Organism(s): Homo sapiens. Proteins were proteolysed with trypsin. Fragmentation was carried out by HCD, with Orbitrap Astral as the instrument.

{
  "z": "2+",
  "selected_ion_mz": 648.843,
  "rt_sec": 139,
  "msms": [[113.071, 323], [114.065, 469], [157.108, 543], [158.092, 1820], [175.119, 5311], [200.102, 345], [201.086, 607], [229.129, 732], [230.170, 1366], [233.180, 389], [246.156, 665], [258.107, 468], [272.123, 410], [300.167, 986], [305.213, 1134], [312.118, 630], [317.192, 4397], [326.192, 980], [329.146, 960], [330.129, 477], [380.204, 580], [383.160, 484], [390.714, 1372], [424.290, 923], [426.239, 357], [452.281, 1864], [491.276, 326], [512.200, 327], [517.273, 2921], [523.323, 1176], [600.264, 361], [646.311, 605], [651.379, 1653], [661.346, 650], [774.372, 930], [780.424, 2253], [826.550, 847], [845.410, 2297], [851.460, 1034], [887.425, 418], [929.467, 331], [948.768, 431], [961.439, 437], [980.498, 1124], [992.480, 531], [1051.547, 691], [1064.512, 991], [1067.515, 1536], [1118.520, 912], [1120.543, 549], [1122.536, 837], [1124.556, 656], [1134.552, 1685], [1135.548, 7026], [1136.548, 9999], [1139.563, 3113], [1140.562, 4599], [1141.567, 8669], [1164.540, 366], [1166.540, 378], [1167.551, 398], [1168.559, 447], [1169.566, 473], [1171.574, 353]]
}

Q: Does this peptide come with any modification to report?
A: Yes. Reportable: a TMTpro tag on the N-terminus.

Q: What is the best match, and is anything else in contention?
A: {"[+304.2071]-FAQEAEAAR": "confident"}

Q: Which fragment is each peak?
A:
mz,ion
175.12,y1
317.19,y3
517.27,y5
845.41,y8
780.42,b4
452.28,b1
158.09,y1-NH3
651.38,b3
523.32,b2
305.21,cleaved tag
980.50,b6
851.46,b5
300.17,y3-NH3
329.15,int(AQE)
774.37,y7
424.29,a1
229.13,y2-NH3
1051.55,b7
246.16,y2
312.12,int(EAE-H2O)
646.31,y6
157.11,y1-H2O
330.13,int(EAE)
272.12,int(AEA)

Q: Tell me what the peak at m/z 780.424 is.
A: The annotation at m/z 780.424 is b4, which stands for the first 4 residues (FAQE), charge 1+.

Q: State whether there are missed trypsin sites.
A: It has none.

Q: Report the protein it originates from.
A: Neurofilament heavy polypeptide (NEFH, P12036), residues 205 to 213.